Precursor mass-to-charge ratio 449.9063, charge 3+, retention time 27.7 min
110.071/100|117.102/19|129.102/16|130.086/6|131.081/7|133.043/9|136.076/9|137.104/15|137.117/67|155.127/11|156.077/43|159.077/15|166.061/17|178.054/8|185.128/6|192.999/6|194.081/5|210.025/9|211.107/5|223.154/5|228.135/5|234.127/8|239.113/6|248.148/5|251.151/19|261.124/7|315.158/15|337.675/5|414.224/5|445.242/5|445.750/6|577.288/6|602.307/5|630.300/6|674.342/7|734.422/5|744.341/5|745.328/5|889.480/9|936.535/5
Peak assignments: 155.127 (y1 +K(+8.01)), 315.158 (y2 +C(+57.02)), 414.224 (y3 +V), 577.288 (y4 +Y), 674.342 (y5 +P), 337.675 (y5^2), 251.151 (b2 +IH), 137.117 (y1-H2O), 223.154 (a2), 110.071 (imm(H)), 133.043 (imm(C(cam))), 136.076 (imm(Y))
Peptide matches:
1. IHTGEK(+8.01)PYVC(+57.02)K(+8.01) - firm
Calculated mass: 1346.6988 Da
Share of listed intensity explained: 50%
Bonds covered: 6 of 10
Measured neutral mass: 1346.697 Da

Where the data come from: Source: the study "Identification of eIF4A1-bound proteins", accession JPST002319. This sample is of Homo sapiens origin. The sample: strain: HEK293; material: cells; extract: streptavidin pulldown; silac mix: light naive cells vs heavy SBP-tagged eIF4A1-expressing cells. The protease here was trypsin. The experiment used Q Exactive as its mass spectrometer.